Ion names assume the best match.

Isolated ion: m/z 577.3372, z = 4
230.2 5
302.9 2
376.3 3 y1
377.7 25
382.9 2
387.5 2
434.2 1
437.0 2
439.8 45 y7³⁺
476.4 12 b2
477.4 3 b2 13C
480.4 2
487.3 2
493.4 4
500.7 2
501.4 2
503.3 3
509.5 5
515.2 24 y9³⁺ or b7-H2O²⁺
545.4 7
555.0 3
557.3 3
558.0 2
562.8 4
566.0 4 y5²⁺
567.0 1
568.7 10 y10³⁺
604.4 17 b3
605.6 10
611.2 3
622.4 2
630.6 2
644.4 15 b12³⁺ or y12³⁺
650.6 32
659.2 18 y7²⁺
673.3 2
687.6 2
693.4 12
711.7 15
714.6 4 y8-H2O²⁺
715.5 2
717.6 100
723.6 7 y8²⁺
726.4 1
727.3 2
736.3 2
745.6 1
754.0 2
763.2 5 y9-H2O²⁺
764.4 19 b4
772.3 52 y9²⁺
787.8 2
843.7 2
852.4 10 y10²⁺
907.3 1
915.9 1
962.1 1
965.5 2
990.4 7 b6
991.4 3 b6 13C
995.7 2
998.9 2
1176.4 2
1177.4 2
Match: (+229.16)-FVQC(+57.02)PEGELQK(+229.16)RK(+229.16)
Confidence: 99%
Modified residues: a TMT 6/10/11-plex tag on the N-terminus, carbamidomethylation on C4, a TMT 6/10/11-plex tag on K11 and a TMT 6/10/11-plex tag on K13; Formula: C94[13C]12H175N24[15N]3O27S; Precursor error: +0.5 ppm; Protein: RuvB-like protein 2 (RVB2, Q12464); Residues: 221-233; Taxon: Saccharomyces cerevisiae

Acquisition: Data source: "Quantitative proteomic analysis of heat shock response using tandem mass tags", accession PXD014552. organism=Saccharomyces cerevisiae. Yeast proteome changes during the heat shock response were quantified with TMT 2-plex labelling to assess the precision of peptide-level quantitation using multinotch MS3. Each labelled mix combines two conditions, was fractionated by basic-pH reversed-phase chromatography, and was analysed as a series of fractions; three such experiments were run. Conditions of this sample: run type: fraction series; method: TMT 2-plex, multinotch SPS-MS3, Orbitrap Fusion; fraction: fraction 3. Fragment m/z values are accurate only to about 0.5.